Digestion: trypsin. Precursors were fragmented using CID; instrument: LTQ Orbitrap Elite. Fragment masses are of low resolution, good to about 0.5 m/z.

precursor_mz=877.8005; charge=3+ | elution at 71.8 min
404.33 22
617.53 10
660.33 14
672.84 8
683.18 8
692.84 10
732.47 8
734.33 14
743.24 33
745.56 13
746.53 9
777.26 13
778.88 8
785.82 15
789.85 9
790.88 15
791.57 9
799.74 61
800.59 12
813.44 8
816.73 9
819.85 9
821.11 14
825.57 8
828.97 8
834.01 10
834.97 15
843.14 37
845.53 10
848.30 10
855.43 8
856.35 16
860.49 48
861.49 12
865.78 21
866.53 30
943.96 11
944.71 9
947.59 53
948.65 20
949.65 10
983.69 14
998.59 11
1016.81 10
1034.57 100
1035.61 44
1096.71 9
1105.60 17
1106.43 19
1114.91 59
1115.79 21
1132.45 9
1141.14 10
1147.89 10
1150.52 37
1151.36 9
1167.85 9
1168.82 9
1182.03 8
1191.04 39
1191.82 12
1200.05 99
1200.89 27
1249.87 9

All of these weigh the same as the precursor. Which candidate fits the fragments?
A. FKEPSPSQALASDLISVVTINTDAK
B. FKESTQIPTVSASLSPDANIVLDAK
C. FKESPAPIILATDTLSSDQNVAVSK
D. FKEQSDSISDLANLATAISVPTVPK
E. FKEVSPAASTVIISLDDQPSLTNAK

C
b and y ions that find a matching peak: 3 for A, 5 for B, 20 for C, 2 for D and 2 for E.

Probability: 99%
Peak annotations: 404.33 -> y4, 617.53 -> y6 +NV, 745.56 -> y7 +Q, 860.49 -> y8 +D, 947.59 -> y9 +S, 1034.57 -> y10 +S, 660.33 -> b6, 983.69 -> b9 +PII, 1096.71 -> b10 +L, 1167.85 -> b11 +A, 743.24 -> b14(2+) +TDT, 799.74 -> b15(2+) +L, 843.14 -> b16(2+) +S, 943.96 -> b18(2+) +SD, 1114.91 -> b21(2+) +QNV, 1150.52 -> b22(2+) +A, 1200.05 -> b23(2+) +V, 834.01 -> b16-18(2+), 1141.14 -> b22-18(2+), 861.49 -> y8 iso1, 948.65 -> y9 iso1, 1035.61 -> y10 iso1